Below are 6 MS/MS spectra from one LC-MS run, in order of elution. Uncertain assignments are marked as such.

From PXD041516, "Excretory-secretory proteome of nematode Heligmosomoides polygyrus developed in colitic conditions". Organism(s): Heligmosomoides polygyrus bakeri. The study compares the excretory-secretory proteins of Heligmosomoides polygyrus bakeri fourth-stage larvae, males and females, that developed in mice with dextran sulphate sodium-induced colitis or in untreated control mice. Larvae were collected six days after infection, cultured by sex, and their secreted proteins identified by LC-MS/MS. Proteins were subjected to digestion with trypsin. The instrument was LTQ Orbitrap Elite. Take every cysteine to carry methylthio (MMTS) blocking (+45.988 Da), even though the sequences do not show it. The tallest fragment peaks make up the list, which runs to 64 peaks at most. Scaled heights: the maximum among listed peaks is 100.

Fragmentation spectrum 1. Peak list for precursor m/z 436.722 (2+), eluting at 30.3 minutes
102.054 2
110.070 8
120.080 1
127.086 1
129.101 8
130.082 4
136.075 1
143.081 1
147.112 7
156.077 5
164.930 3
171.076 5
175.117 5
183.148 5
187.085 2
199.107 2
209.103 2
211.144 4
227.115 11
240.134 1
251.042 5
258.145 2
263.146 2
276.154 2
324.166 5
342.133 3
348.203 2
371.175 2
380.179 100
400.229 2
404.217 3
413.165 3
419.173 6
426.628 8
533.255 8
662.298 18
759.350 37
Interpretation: LPEDAAEK
Posterior probability: 90%
Formula: C37H61N9O15; Protein's organism: Heligmosomoides polygyrus; Neutral mass: 871.429 Da; Stretches of unproven order: D4-A6
Annotation:
| m/z | ion |
|---|---|
| 102.054 | Imm-E |
| 129.101 | y1-18 |
| 143.081 | internal AA |
| 147.112 | y1 |
| 183.148 | a2 |
| 211.144 | b2 |
| 258.145 | y2-18 |
| 276.154 | y2 |
| 371.175 | y7-18^2 |
| 380.179 | y7^2 |
| 413.165 | internal PEDA |
| 533.255 | y5 |
| 662.298 | y6 |
| 759.350 | y7 |

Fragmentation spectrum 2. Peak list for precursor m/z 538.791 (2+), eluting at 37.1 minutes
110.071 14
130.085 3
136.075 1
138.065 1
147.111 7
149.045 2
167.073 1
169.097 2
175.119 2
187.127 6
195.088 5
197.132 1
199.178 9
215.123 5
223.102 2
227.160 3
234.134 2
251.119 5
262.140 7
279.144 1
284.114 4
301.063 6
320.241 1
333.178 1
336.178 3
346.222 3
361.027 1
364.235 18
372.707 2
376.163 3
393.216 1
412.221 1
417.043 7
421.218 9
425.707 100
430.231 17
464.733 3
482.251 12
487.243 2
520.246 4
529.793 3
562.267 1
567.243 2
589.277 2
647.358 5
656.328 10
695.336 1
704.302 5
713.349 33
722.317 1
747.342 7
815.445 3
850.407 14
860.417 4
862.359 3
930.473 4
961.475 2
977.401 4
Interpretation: ILHPEGDPAK
Posterior probability: 70%
Also possible: ILHPEGPDAK, probability 20%
Neutral mass: 1075.567 Da
Annotation, assuming the first:
| m/z | ion |
|---|---|
| 110.071 | Imm-H |
| 130.085 | y1-17 |
| 147.111 | y1 |
| 169.097 | internal PA |
| 199.178 | a2 |
| 346.222 | b3-18 |
| 364.235 | b3 |
| 412.221 | y4-18 |
| 421.218 | b8-18^2 |
| 425.707 | y8^2 |
| 430.231 | y4 |
| 482.251 | y9^2 |
| 529.793 | prec-18^2 |
| 567.243 | internal PEGDPA |
| 647.358 | b6 |
| 695.336 | y7-18 |
| 713.349 | y7 |
| 850.407 | y8 |
| 930.473 | b9 |

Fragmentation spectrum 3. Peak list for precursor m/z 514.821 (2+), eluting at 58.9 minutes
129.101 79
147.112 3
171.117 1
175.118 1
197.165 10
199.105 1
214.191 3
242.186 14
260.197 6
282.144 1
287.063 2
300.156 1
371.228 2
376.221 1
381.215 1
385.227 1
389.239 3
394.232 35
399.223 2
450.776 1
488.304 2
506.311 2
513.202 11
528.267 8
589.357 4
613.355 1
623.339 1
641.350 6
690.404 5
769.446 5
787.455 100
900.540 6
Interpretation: LKIVGEELK
Posterior probability: 60%
Also possible: something else, probability 40%
Neutral mass: 1027.627 Da
Annotation:
| m/z | ion |
|---|---|
| 129.101 | y1-18 |
| 147.112 | y1 |
| 214.191 | a2 |
| 242.186 | b2 |
| 260.197 | y2 |
| 371.228 | y3-18 |
| 376.221 | b7-18^2 |
| 385.227 | b7^2 |
| 389.239 | y3 |
| 394.232 | y7^2 |
| 399.223 | internal IVGE |
| 506.311 | prec-17^2 |
| 769.446 | b7 |
| 787.455 | y7 |

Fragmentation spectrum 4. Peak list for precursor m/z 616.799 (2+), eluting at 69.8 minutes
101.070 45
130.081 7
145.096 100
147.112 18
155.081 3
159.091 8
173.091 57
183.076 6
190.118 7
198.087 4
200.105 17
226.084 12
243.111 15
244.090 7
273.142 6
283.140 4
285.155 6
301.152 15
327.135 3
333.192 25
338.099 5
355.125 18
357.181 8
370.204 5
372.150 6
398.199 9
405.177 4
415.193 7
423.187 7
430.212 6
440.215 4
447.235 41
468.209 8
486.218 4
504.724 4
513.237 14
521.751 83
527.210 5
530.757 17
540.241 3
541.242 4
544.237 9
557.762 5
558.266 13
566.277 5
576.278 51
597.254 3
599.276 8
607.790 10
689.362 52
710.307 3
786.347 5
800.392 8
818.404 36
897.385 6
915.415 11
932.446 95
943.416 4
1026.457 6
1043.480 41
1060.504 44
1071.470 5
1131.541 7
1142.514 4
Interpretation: no reliable match
Neutral mass: 1231.583 Da

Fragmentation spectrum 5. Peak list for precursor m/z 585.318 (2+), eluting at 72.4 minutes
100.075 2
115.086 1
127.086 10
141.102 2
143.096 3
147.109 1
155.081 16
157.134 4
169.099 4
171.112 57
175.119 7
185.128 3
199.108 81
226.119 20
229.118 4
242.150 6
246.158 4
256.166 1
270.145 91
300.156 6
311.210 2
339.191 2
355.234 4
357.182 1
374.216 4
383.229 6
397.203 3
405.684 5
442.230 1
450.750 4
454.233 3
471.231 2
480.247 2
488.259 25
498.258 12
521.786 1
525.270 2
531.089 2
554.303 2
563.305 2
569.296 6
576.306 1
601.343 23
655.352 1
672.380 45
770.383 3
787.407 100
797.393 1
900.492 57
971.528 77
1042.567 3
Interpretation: TPALGGSGGPSLR
Posterior probability: 75%
Also possible: something else, probability 25%
Neutral mass: 1168.621 Da
Annotation:
| m/z | ion |
|---|---|
| 127.086 | internal GP-28 |
| 141.102 | internal PA-28 |
| 155.081 | internal GP |
| 157.134 | internal AL-28 |
| 169.099 | internal PA |
| 171.112 | a2 |
| 175.119 | y1 |
| 185.128 | internal AL |
| 199.108 | b2 |
| 242.150 | a3 |
| 270.145 | b3 |
| 355.234 | a4 |
| 357.182 | y8-17^2 |
| 383.229 | b4 |
| 450.750 | y10^2 |
| 655.352 | y7-18 |
| 770.383 | y9-17 |
| 787.407 | y9 |
| 900.492 | y10 |
| 971.528 | y11 |

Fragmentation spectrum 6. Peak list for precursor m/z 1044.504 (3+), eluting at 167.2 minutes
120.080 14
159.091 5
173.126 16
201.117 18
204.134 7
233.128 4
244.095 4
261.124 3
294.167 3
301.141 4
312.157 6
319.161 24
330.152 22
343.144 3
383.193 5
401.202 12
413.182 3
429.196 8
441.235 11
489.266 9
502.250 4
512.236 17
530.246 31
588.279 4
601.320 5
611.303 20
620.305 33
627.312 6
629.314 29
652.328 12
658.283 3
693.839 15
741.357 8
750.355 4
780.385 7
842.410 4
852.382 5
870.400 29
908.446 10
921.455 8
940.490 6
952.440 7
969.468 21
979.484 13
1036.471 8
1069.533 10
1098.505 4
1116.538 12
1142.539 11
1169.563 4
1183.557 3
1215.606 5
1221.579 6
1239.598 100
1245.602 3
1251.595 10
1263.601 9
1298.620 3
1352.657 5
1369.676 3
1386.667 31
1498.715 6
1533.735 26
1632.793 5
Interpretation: unknown
Neutral mass: 3130.490 Da